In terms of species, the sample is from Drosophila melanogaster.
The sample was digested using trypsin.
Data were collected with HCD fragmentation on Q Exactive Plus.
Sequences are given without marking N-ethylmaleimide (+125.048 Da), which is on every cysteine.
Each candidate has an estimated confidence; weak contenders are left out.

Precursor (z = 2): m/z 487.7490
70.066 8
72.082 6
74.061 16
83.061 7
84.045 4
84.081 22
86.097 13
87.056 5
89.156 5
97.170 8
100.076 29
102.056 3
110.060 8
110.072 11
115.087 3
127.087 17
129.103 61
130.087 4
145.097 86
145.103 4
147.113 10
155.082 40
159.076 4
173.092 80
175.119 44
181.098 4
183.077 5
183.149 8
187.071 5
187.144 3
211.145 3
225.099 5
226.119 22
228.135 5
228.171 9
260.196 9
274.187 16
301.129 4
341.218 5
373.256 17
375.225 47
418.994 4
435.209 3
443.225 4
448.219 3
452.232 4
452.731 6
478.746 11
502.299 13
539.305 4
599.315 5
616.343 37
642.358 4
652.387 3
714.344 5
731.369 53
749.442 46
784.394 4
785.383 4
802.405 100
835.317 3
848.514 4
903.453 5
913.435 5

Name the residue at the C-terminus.
Arginine, written R.

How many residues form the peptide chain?
Residue count: 9.

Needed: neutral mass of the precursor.
The m/z less the proton mass (1.00728), all multiplied by 2, is 973.483 Da.

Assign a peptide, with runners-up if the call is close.
ATADNEVVR
P(correct): 99%
Alternatives: none found

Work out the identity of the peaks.
72.082 is imm. V | 74.061 is imm. T | 84.045 is imm. E-H2O | 87.056 is imm. N | 102.056 is imm. E | 145.097 is a2+ | 155.082 is b2-H2O+ | 159.076 is AD-CO internal | 173.092 is b2+ | 175.119 is y1+ | 187.071 is AD internal | 226.119 is b3-H2O+ | 274.187 is y2+ | 373.256 is y3+ | 443.225 is y8-H2O++ | 452.232 is y8++ | 478.746 is precursor-H2O++ | 502.299 is y4+ | 599.315 is y5-NH3+ | 616.343 is y5+ | 714.344 is y6-NH3+ | 731.369 is y6+ | 784.394 is y7-H2O+ | 785.383 is y7-NH3+ | 802.405 is y7+ | 903.453 is y8+